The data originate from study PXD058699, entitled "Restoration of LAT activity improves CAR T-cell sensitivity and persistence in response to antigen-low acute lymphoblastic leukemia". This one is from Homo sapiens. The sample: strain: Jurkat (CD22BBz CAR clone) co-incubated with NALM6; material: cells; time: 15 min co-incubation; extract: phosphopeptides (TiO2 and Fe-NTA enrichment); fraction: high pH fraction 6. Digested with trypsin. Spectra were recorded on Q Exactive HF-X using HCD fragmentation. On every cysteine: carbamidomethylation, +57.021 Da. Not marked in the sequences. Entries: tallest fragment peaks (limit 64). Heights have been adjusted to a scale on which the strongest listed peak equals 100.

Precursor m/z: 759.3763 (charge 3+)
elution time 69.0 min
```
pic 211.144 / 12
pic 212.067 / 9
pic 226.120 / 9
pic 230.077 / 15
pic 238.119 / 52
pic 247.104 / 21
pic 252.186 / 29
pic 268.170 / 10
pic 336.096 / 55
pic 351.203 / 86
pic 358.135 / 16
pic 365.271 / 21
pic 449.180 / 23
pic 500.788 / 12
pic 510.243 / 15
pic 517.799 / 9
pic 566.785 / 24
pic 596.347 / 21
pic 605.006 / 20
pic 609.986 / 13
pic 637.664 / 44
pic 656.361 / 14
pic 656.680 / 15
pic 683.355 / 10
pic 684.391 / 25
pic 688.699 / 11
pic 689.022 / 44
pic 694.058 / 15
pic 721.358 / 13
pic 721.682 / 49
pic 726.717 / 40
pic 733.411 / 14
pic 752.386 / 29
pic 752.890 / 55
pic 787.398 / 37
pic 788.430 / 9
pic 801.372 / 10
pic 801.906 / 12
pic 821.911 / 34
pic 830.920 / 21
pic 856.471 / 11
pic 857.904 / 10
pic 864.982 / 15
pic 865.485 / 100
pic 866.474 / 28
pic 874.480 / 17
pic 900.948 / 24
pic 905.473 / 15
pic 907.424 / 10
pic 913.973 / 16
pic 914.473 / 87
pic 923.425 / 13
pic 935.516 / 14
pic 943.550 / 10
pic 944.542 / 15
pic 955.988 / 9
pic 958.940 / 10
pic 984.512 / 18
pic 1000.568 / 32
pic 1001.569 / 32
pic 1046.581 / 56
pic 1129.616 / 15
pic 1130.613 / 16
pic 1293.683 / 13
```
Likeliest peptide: IPGT[Phospho]PGAGGR[Label:13C(6)]LS[Phospho]PENNQVLTK[Label:2H(4)]
Posterior probability: 90%
Formula: C84[13C]6H150[2H]4N28O36P2
Monoisotopic mass: 2275.1008 Da
Precursor mass error: +2.7 ppm
Share of listed intensity explained: 42%
Bonds covered: 6 of 20
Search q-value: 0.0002
Protein match: Transcription initiation factor TFIID subunit 12 (TAF12, Q16514)
Measured neutral mass: 2275.107 Da
Order not fixed by the main ion series: G3-T4, P5-S12, P13-V18, T20-K21
Explained peaks: b2 = 211.144 | int(PGA) = 226.120 | y2 = 252.186 | int(PGT[Phospho]) = 336.096 | b4-H3PO4 = 351.203 | int(ENN) = 358.135 | y3 = 365.271 | b4 = 449.180 | b12-H3PO4^2+ = 566.785 | y20^3+ = 721.682 | prec-H3PO4^3+ = 726.717 | b17-H3PO4^2+ = 857.904 | y17-H3PO4^2+ = 865.485 | y17-H2O^2+ = 905.473 | y17^2+ = 914.473 | y18-H3PO4^2+ = 955.988 | y19-H3PO4^2+ = 984.512 | y9 = 1046.581